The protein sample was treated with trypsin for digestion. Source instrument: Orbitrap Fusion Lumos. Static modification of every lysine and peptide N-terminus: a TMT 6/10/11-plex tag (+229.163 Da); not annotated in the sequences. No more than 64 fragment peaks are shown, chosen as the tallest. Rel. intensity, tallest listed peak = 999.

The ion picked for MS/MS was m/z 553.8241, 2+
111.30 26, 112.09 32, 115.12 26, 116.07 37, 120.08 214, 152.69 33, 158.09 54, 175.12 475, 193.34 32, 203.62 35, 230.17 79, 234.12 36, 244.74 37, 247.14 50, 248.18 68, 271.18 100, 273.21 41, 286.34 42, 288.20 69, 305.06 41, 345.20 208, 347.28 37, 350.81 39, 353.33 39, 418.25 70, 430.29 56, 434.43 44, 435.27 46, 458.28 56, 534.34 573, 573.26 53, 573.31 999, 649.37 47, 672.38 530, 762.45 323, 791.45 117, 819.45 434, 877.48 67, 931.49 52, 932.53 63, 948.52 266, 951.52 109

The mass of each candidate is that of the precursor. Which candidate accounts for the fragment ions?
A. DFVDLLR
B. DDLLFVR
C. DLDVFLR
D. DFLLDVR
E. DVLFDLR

DLDVFLR, candidate C. Matched b and y fragment ions: 6 for A, 6 for B, 12 for C, 4 for D and 6 for E.

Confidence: almost certain
Fragment assignments:
- 112.09: Imm-R-NH3
- 120.08: Imm-F
- 158.09: y1-NH3
- 175.12: y1
- 230.17: intact tag
- 247.14: int. VF
- 271.18: y2-NH3
- 288.20: y2
- 345.20: b1
- 418.25: y3-NH3
- 430.29: a2
- 435.27: y3
- 458.28: b2
- 534.34: y4
- 573.31: b3
- 649.37: y5
- 672.38: b4
- 762.45: y6
- 791.45: a5
- 819.45: b5
- 932.53: b6